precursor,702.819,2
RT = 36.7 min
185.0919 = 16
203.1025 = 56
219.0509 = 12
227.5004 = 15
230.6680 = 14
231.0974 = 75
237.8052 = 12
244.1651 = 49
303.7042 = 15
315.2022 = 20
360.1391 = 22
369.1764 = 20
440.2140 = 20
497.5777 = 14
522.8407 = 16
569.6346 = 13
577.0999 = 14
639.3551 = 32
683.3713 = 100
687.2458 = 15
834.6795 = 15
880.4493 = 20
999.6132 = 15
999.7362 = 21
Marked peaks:
244.1651: y2
315.2022: y3
683.3713: y7
231.0974: b2
360.1391: b3
880.4493: y9-CH4SO
203.1025: a2
369.1764: internal PAAE
440.2140: internal PAAEA
Likeliest peptide: TEETNM[Oxidation]PAAEAPK
Chance of being right: 0.90
Molecular formula: C57H93N15O24S
Theoretical neutral mass: 1403.6239 Da
Share of listed intensity explained: 61%
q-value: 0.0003
Protein's organism: Chlorobaculum tepidum

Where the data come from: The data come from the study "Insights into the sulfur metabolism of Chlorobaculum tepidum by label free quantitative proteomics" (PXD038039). Origin (species): Chlorobaculum tepidum TLS. Sample conditions: material: whole cell lysate; time: 40 hours post incubation. The sample was digested using trypsin. Peptide fragmentation: HCD.